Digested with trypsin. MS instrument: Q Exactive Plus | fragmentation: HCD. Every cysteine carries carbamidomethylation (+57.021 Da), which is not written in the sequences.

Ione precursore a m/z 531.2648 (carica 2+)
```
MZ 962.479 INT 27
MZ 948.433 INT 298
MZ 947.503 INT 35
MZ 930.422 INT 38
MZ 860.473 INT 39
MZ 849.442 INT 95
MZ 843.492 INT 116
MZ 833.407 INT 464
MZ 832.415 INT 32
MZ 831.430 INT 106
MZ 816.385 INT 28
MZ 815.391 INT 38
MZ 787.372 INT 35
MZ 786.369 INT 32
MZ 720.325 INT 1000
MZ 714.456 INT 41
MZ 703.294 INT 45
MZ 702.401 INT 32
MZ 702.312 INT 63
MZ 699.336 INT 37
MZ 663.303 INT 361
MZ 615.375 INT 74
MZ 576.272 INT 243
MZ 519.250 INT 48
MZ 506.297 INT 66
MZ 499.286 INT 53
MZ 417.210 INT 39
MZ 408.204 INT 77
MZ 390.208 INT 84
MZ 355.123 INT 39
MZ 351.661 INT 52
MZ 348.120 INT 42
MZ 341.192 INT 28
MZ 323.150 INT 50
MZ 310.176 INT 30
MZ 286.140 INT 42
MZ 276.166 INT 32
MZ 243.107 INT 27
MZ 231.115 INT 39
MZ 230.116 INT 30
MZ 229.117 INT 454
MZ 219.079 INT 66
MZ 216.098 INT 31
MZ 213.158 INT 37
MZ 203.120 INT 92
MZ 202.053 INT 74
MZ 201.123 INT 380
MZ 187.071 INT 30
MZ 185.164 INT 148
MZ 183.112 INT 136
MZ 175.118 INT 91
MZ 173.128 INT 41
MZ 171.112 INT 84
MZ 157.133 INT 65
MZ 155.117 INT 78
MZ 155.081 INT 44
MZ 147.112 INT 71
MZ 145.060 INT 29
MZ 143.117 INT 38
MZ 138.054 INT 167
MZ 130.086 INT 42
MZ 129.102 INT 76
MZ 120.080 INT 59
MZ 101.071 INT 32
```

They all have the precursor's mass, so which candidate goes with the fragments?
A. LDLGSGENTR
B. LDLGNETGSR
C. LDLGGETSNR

Option A. Count the b and y ions that match: 11 for A, 7 for B and 7 for C.

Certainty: 99%
Peak annotations: y1 (175.118), y2 (276.166), y3 (390.208), y4 (519.250), y5 (576.272), y6 (663.303), y7 (720.325), y8 (833.407), y8^2+ (417.210), y9 (948.433), b2 (229.117), y6-H2O^2+ (323.150), y7-H2O (702.312), y7-NH3 (703.294), y7-H2O^2+ (351.661), y8-H2O (815.391), y8-NH3 (816.385), y8-H2O^2+ (408.204), y9-H2O (930.422), a2 (201.123), internal-LG-CO (143.117), internal-GS (145.060), internal-LG (171.112), internal-GE (187.071), internal-NT (216.098), internal-DLG (286.140)